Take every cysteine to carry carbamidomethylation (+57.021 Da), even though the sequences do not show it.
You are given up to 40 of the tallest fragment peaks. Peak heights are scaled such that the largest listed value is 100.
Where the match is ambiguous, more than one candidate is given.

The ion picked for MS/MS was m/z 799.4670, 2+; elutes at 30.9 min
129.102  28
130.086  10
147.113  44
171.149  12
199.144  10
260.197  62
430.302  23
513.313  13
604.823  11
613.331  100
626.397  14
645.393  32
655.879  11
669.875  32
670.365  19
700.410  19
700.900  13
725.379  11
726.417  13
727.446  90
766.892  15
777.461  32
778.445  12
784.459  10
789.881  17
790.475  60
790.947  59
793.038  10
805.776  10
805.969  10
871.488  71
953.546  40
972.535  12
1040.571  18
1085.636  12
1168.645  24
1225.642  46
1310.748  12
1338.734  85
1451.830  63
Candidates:
1) VVASRLTPESQGLLK	almost certain
Measured neutral mass: 1596.919 Da | Order taken from the database: A3-R5, P8-E9
Labelled peaks: 129.102 (y1-H2O) | 130.086 (y1-NH3) | 147.113 (y1) | 171.149 (a2) | 199.144 (b2) | 260.197 (y2) | 430.302 (y4) | 513.313 (b5) | 604.823 (b12-NH3(2+)) | 613.331 (b12(2+)) | 626.397 (b6) | 645.393 (y6) | 655.879 (y12-H2O(2+)) | 669.875 (b13(2+)) | 700.410 (y13(2+)) | 726.417 (b14(2+)) | 727.446 (b7) | 790.475 (p-H2O(2+)) | 790.947 (p-NH3(2+)) | 871.488 (y8) | 953.546 (b9) | 972.535 (y9) | 1040.571 (b10) | 1085.636 (y10) | 1168.645 (b11) | 1225.642 (b12) | 1310.748 (y12-H2O) | 1338.734 (b13) | 1451.830 (b14)

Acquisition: Experimental condition: run type: standard. Fragmented using HCD. Source: synthetic peptides.